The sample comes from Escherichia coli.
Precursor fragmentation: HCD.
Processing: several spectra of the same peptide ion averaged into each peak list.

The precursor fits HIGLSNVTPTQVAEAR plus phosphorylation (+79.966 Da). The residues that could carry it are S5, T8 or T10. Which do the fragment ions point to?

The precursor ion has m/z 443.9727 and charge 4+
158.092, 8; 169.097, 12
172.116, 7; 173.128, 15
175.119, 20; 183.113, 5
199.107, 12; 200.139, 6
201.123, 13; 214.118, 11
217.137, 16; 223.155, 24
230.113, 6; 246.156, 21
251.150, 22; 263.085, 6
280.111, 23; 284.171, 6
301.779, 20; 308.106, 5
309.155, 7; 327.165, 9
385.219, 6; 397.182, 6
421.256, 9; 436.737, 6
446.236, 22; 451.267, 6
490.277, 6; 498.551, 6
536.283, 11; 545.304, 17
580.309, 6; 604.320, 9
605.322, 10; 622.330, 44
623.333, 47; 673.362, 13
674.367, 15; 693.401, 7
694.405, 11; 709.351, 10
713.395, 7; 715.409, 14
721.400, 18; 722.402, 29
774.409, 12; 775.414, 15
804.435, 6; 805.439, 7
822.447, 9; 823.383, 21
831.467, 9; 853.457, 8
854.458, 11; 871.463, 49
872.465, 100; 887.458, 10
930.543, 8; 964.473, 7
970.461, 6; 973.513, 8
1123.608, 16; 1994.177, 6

Site = T8; peptide = HIGLSNVT(+79.97)PTQVAEAR. The observation of y7 at 774.409 and y8 at 871.463 is consistent with T8 and inconsistent with T10. b6 at 622.330 and b7 at 721.400: consistent with T8, not with S5.

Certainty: 0.98
Fragment matches: 175.119 y1, 246.156 y2, 446.236 y4, 545.304 y5, 673.362 y6, 774.409 y7, 871.463 y8, 251.150 b2, 421.256 b4, 622.330 b6, 721.400 b7, 158.092 y1-NH3, 853.457 y8-H2O, 490.277 b5-H2O, 604.320 b6-H2O, 804.435 b8-H3PO4, 223.155 a2, 693.401 a7, 309.155 internal PTQ-H2O, 327.165 internal PTQ